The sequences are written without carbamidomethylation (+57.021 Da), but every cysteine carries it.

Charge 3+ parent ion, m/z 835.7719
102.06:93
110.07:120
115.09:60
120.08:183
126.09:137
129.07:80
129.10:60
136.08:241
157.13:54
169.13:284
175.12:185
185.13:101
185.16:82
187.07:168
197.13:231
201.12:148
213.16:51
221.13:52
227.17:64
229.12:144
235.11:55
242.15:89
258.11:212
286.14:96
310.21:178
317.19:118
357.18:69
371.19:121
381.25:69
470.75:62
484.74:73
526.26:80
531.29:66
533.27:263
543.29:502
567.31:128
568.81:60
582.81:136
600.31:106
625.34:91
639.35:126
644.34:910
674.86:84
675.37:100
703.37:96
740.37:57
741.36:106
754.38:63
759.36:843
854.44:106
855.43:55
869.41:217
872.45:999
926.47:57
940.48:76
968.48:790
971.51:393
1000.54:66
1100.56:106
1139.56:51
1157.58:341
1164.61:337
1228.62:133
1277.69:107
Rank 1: DLFAK(+42.01)HDVPVLAGEVIDTPEAAR - 0.99
Modifications: acetylation on K5
Elemental formula: C112H177N29O36
Calculated monoisotopic mass: 2504.2911 Da
Error: +1.1 ppm
Matched intensity: 90%
Organism: Streptomyces coelicolor
Measured neutral mass: 2504.294 Da
Order not fixed by the main ion series: D1-L2, F3-H6, P19-E20
Fragment assignments:
m/z 102.06: immonium E
m/z 110.07: immonium H
m/z 120.08: immonium F
m/z 126.09: immonium K(ac)-NH3
m/z 129.07: internal-AG
m/z 157.13: internal-LA-CO
m/z 169.13: internal-VP-CO
m/z 175.12: y1
m/z 185.13: internal-LA
m/z 185.16: internal-VL-CO
m/z 187.07: internal-GE
m/z 197.13: internal-VP
m/z 201.12: a2
m/z 213.16: internal-VL
m/z 229.12: b2
m/z 242.15: internal-AK(+42.01)
m/z 258.11: internal-AGE
m/z 286.14: internal-GEV
m/z 310.21: internal-PVL
m/z 317.19: y3
m/z 357.18: internal-AGEV
m/z 371.19: internal-LAGE
m/z 381.25: internal-PVLA
m/z 484.74: b8++
m/z 526.26: y5-NH3
m/z 533.27: b9++
m/z 543.29: y5
m/z 567.31: internal-PVLAGE
m/z 582.81: b10++
m/z 639.35: b11++
m/z 644.34: y6
m/z 674.86: b12++
m/z 675.37: b12++ 13C
m/z 703.37: b13++
m/z 741.36: y7-H2O
m/z 754.38: b6
m/z 759.36: y7
m/z 854.44: y8-H2O
m/z 855.43: y8-NH3
m/z 869.41: b7
m/z 872.45: y8
m/z 940.48: a8
m/z 968.48: b8
m/z 971.51: y9
m/z 1100.56: y10
m/z 1157.58: y11
m/z 1164.61: b10
m/z 1228.62: y12
m/z 1277.69: b11

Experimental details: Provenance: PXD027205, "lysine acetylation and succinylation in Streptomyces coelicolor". The biological source of the sample is Streptomyces coelicolor. Conditions of this sample: strain: M145; material: mycelium cells; medium: TSB with 50 mM glucose; time: log phase, 2 days. Proteins were subjected to digestion with trypsin. The measurements used Q Exactive HF-X as the mass spectrometer and HCD for fragmentation.